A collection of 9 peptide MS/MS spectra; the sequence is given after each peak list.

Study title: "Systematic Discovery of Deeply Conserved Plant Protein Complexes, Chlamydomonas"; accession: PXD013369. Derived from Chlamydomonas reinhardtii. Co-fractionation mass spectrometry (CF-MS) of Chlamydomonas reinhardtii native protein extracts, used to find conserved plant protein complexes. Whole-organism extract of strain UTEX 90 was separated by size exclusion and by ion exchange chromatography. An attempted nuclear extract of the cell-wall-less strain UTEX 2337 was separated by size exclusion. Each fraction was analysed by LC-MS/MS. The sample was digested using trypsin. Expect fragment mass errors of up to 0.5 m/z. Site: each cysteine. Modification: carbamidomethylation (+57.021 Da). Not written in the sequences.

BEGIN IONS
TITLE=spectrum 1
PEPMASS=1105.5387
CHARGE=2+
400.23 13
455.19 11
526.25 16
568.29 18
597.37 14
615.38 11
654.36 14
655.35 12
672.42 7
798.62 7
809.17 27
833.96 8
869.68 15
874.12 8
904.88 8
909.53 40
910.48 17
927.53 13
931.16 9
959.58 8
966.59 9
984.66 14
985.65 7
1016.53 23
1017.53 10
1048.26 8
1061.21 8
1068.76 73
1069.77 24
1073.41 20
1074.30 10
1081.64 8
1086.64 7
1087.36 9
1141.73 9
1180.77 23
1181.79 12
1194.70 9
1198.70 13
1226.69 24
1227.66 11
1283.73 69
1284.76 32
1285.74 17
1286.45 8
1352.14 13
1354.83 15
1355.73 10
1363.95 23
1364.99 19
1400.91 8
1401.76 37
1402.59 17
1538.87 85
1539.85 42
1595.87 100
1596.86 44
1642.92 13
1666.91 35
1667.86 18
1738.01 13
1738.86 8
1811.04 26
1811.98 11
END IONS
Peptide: ASATAAAAGPSAGPLGGCSSPAPGAR
Assignment confidence: 99%
Formula: C90H148N30O33S | Calculated monoisotopic mass: 2209.0546 Da
Peaks accounted for:
y18 1595.87
y17 1538.87
y14 1283.73
y18 13C 1596.86
y17 13C 1539.85
b12-H2O 909.53
y19 1666.91
y14 13C 1284.76
b22 1811.04
y13 1226.69
y11 1016.53
y19 13C 1667.86
y6 568.29
b12-H2O 13C 910.48
b7-H2O 526.25
y15 1354.83
y20^2 869.68
b8-H2O 597.37
b13 984.66
b9-H2O 654.36
y20 1738.01
b12 927.53
b20 1642.92
y4 400.23
b22 13C 1811.98
b8 615.38
y13 13C 1227.66
y15 13C 1355.73
y11 13C 1017.53
b13-H2O 966.59
b15 1194.70
y10 959.58
y19^2 833.96
y25-H2O^2 1061.21
b14 1081.64
y20 13C 1738.86
b9 672.42
y18^2 798.62
b13 13C 985.65

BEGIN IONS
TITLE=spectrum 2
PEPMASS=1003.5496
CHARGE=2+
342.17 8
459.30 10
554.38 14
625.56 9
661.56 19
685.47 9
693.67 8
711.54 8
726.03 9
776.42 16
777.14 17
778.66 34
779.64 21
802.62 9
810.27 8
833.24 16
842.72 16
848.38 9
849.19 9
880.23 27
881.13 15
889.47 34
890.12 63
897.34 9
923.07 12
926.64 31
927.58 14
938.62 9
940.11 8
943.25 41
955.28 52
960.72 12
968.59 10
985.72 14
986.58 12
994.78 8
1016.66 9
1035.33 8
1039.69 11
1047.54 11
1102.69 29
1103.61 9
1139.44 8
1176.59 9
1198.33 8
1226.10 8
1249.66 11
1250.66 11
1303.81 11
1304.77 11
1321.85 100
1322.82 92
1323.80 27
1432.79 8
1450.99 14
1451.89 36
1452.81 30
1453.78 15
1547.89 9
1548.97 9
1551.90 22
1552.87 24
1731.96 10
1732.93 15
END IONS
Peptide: IDLITEPNAISQHDAIKK
Assignment confidence: 99%
Formula: C88H148N24O29 | Calculated monoisotopic mass: 2005.0844 Da
Peaks accounted for:
y12 1321.85
y12 13C 1322.82
y16^2 889.47
y8 926.64
y14 13C 1552.87
y14 1551.90
y12^2 661.56
y15^2 833.24
y14^2 776.42
y8 13C 927.58
y13 1450.99
y12-NH3 1304.77
y9 1039.69
y12-H2O 1303.81
y4 459.30
b16 1731.96
b14 1547.89
y13^2 726.03
b6 685.47
b14 13C 1548.97
precursor-H2O^2 994.78
y6-H2O 693.67
y6 711.54
b15^2 810.27
b3 342.17

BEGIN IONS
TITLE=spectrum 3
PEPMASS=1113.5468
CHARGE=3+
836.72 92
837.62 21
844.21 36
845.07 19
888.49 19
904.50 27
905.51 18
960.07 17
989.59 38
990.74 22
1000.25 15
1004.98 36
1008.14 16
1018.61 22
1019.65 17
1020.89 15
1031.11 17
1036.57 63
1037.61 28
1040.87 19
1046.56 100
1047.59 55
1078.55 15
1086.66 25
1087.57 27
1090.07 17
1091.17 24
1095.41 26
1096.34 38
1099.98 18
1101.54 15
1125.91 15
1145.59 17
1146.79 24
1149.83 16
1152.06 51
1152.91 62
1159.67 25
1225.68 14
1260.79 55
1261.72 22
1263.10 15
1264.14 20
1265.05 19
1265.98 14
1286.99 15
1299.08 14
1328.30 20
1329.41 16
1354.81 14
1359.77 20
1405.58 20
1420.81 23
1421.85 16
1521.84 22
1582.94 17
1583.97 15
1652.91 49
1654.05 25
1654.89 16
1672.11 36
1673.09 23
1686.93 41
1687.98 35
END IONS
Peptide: ISLYTACGGISPSITMPVMVDVGTDNEELLR
Assignment confidence: 90%
Formula: C143H236N36O49S3 | Calculated monoisotopic mass: 3337.6244 Da
Peaks accounted for:
y9 1046.56
b10 1036.57
y11 1260.79
y9 13C 1047.59
y21^2 1152.06
b16 1652.91
y15 1686.93
y8 989.59
y15^2 844.21
y15 13C 1687.98
b10 13C 1037.61
b16 13C 1654.05
b14 1420.81
y11 13C 1261.72
b15 1521.84
b10-H2O 1018.61
y12 1359.77
b27^2 1405.58
y7 888.49
b10-H2O 13C 1019.65
b30^2 1582.94
y17^2 960.07
b20-H2O^2 1031.11
y10 1145.59
b14 13C 1421.85

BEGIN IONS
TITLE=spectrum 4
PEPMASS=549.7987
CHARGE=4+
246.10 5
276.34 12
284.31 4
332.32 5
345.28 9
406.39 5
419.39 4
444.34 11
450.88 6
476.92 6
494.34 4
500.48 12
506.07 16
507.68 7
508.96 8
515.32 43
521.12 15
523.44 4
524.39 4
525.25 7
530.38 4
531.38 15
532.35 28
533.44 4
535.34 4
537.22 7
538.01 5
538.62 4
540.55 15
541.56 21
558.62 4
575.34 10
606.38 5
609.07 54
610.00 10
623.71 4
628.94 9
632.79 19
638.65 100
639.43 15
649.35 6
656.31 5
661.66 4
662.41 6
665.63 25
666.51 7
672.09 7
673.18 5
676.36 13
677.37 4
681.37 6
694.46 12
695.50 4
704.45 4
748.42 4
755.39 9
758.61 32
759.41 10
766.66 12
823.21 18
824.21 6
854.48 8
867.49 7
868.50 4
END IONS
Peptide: LGLPATQWITVYNAHRPMK
Assignment confidence: 99%
Formula: C101H158N28O25S | Calculated monoisotopic mass: 2195.1674 Da
Peaks accounted for:
y16^3 638.65
y10^2 609.07
y12^2 758.61
b10-H2O^2 532.35
y11^2 665.63
b10^2 541.56
y12^3 506.07
y4 531.38
y17^3 676.36
y8^2 508.96
b8 867.49
b7 681.37
b8 13C 868.50
b3 284.31
b6-H2O 535.34

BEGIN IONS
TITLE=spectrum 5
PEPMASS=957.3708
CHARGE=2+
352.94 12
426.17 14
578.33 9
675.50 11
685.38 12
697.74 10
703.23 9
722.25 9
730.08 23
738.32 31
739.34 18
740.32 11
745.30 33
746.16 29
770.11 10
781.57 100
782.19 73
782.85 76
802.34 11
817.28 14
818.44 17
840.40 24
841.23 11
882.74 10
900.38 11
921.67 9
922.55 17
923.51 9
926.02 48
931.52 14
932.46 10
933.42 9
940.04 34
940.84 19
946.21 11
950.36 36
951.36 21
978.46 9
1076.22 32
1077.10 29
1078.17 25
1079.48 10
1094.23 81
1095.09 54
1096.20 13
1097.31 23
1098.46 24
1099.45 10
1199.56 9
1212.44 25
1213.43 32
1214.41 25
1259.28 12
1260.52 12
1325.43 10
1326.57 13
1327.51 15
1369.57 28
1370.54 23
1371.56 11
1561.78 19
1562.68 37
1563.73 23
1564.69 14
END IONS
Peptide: FYDYLDM[Oxidation]PDCSDSNR
Assignment confidence: 90%
Formula: C80H112N20O31S2 | Calculated monoisotopic mass: 1912.7244 Da
Peaks accounted for:
y8 950.36
y6 738.32
y10 1212.44
y9 1097.31
y8 13C 951.36
y6 13C 739.34
b3 426.17
b6 817.28
y13^2 802.34
y11 1325.43
y9-H2O 1079.48
y5 578.33

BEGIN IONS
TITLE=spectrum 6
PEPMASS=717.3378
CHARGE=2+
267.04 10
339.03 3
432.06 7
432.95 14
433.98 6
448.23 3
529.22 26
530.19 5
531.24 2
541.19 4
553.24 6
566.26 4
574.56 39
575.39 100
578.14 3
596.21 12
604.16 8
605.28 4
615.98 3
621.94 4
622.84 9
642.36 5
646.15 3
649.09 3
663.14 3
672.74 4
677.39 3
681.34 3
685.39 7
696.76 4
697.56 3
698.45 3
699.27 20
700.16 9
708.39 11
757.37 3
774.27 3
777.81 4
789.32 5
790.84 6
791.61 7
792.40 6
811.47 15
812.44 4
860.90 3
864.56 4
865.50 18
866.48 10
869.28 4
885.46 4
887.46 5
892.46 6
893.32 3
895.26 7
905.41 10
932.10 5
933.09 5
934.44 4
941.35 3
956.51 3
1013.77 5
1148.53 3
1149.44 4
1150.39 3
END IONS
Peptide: STSMAAQDLPEQR
Assignment confidence: 99%
Formula: C57H96N18O23S | Calculated monoisotopic mass: 1432.6616 Da
Peaks accounted for:
y4 529.22
precursor-H2O^2 708.39
b9 905.41
y3 432.06
y4 13C 530.19
y5 642.36
b9-H2O 887.46
y7 885.46
y8 956.51
b8-H2O 774.27
y6 757.37
b7 677.39

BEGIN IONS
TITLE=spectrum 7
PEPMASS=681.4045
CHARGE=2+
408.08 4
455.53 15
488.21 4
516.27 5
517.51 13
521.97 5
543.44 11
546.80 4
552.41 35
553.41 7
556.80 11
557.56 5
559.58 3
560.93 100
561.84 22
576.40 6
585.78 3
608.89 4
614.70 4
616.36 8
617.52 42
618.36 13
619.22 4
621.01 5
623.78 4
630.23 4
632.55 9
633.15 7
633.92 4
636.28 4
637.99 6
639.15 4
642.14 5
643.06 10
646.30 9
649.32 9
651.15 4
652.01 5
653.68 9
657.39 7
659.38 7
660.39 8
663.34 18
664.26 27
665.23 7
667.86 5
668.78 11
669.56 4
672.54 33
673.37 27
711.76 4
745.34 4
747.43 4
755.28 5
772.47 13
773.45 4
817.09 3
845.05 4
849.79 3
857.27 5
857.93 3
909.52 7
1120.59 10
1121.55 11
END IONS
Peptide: KLPNHGVGAIVTR
Assignment confidence: 99%
Formula: C60H104N20O16 | Calculated monoisotopic mass: 1360.7939 Da
Peaks accounted for:
y11^2 560.93
y12^2 617.52
precursor-H2O^2 672.54
y9^2 455.53
y8 772.47
y11 1120.59
y6 616.36
y9 909.52
y4 488.21
y8 13C 773.45
b6-NH3 630.23

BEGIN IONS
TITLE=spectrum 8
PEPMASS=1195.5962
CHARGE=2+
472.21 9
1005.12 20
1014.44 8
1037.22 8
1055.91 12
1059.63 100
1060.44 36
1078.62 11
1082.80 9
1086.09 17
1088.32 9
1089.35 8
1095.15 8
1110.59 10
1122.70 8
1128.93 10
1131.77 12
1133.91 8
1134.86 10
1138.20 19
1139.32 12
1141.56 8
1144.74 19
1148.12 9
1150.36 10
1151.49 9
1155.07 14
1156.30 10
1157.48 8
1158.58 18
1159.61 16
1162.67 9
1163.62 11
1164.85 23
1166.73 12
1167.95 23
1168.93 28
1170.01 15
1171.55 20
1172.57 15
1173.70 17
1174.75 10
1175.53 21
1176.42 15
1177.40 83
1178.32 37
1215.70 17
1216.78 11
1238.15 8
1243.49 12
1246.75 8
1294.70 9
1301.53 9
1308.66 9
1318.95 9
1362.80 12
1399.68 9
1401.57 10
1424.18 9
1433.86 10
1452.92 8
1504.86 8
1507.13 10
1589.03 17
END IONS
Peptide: QCVAQWLAAFATELSELPAER
Assignment confidence: 90%
Formula: C106H164N28O33S | Calculated monoisotopic mass: 2389.1736 Da
Peaks accounted for:
b10 1175.53
y10 1144.74
b10-NH3 1158.58
y11 1215.70
b10-NH3 13C 1159.61
b10 13C 1176.42
y12 1362.80
y20^2 1131.77
y11 13C 1216.78
y13 1433.86
y4 472.21
y14 1504.86
b11 1246.75

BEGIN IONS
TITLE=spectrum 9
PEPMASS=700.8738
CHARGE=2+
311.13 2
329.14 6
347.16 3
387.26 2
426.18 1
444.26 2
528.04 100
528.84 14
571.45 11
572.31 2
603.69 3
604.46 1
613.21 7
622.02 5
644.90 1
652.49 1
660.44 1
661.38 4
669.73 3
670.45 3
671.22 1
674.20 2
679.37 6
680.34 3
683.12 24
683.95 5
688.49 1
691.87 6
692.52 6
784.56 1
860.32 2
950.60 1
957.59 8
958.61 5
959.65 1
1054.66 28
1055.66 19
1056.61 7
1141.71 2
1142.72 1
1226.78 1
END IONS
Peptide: GTTSPPGVTTDVIR
Assignment confidence: 99%
Formula: C59H101N17O22 | Calculated monoisotopic mass: 1399.7307 Da
Peaks accounted for:
y10^2 528.04
y10 1054.66
y10 13C 1055.66
y11^2 571.45
y9 957.59
precursor-H2O^2 691.87
b4-H2O 329.14
b8-H2O 679.37
y12^2 622.02
y9 13C 958.61
b4 347.16
b8-H2O 13C 680.34
y3 387.26
b5 444.26